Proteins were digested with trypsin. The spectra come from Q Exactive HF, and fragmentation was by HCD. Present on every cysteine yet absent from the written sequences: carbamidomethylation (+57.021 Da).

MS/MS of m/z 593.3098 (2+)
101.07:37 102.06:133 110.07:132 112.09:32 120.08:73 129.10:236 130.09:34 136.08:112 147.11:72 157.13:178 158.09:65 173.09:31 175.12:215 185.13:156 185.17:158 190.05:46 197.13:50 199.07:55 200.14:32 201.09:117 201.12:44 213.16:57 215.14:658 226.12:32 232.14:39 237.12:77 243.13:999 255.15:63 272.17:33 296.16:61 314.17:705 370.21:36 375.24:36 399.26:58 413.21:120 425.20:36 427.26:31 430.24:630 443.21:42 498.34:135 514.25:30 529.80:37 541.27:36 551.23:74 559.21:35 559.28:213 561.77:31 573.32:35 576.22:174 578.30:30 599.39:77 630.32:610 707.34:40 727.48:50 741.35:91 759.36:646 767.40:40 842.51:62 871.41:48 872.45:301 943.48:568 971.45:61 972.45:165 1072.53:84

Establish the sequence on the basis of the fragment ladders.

The precursor appears at m/z 593.3098 with charge 2+; its neutral mass is 1184.605 Da.

Here is the y series, read from the C-terminus and starting from water plus a proton (19.018):
y1 175.12: +156.10 = R
y2 232.14: +57.02 = G
y4 430.24: +198.10 = a gap that fits P + T (order open)
y5 559.28: +129.04 = E
y6 630.32: +71.04 = A
y7 759.36: +129.04 = E
y8 872.45: +113.09 = L/I
y9 943.48: +71.03 = A
y10 1072.53: +129.05 = E
Remainder from the last y ion to MH+: 113.08 = L/I

b ions in order from the N-terminus, measured from a proton (1.007):
b2 243.13: +242.12 = a gap that fits E + L/I, or K + N (order open)
b3 314.17: +71.04 = A
b4 427.26: +113.09 = L/I

So far the sequence reads LEALEAE[198.10]GR, with masses in place of the unread parts. Read L as L or I.

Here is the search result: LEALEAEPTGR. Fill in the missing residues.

- PT: calculated 198.100, observed 198.10
Whole peptide: calculated 1184.604 Da, measured 1184.605.

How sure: 0.99
Peaks accounted for:
102.06: imm E
112.09: imm R-17
157.13: internal AL-28
158.09: y1-17
173.09: internal EA-28
175.12: y1
185.13: internal AL
201.09: internal EA
215.14: a2
232.14: y2
243.13: b2
296.16: b3-18
314.17: b3
399.26: a4
413.21: y4-17
427.26: b4
430.24: y4
443.21: internal EALE
541.27: y5-18
559.28: y5
630.32: y6
741.35: y7-18
759.36: y7
872.45: y8
943.48: y9
1072.53: y10